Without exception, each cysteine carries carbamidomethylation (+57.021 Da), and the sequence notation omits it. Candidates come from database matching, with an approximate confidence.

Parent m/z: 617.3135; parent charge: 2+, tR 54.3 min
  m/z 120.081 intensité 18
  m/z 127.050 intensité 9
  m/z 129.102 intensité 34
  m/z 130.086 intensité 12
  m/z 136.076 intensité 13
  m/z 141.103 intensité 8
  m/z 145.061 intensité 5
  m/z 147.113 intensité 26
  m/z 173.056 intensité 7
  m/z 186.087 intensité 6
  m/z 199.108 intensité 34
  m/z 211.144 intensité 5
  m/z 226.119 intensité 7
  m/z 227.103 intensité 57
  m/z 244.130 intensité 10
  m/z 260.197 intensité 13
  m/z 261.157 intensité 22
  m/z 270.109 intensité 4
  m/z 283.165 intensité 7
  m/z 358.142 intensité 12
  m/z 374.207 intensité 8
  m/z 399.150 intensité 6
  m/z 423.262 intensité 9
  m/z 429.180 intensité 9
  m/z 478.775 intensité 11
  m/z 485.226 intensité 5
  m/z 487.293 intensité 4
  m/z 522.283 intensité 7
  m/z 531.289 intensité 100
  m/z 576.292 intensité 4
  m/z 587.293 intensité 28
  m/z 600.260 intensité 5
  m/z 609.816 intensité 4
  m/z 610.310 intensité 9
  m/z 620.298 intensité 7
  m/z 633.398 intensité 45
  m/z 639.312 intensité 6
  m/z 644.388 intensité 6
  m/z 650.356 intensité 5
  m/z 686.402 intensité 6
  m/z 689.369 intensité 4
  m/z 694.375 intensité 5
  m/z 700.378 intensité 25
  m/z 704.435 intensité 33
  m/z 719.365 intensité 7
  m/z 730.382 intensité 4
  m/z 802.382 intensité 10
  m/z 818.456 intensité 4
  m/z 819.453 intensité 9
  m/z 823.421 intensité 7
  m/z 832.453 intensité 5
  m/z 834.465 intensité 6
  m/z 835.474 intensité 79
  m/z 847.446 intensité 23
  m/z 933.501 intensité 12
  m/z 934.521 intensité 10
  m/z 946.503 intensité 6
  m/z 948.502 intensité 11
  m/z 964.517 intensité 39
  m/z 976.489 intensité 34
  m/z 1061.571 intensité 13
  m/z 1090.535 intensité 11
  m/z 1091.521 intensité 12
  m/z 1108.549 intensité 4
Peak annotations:
147.113: y1
260.197: y2
423.262: y3
633.398: y5
704.435: y6
835.474: y7
964.517: y8
1061.571: y9
531.289: y9 2+
173.056: b2
270.109: b3
399.150: b4
129.102: y1-H2O
130.086: y1-NH3
818.456: y7-NH3
946.503: y8-H2O
522.283: y9-H2O 2+
145.061: a2
199.108: internal PE-CO
211.144: internal PL
227.103: internal PE
358.142: internal PEM
374.207: internal PLY
429.180: internal PEMA
487.293: internal PLYL
136.076: immonium Y
Best candidate: GDPEMAPLYLK
Match confidence: very high, 99%
Elemental formula: C56H88N12O17S; Intensity explained: 61%; Cleavages seen: 8 of 10; Protein's organism: Mus musculus
Probable second peptide in the scan: LWTLVSEQTR (2+), giving y5 620.298, y6 719.365, y7 832.453, y8 933.501

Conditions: Sample origin: Mus musculus. Sample conditions: material: primary myoblasts; genotype: floxed control (Tnf flox); time: 2 days differentiation; extract: cytoplasmic protein fraction. Proteins were subjected to digestion with trypsin. Recorded with HCD fragmentation (instrument: Orbitrap Exploris 480).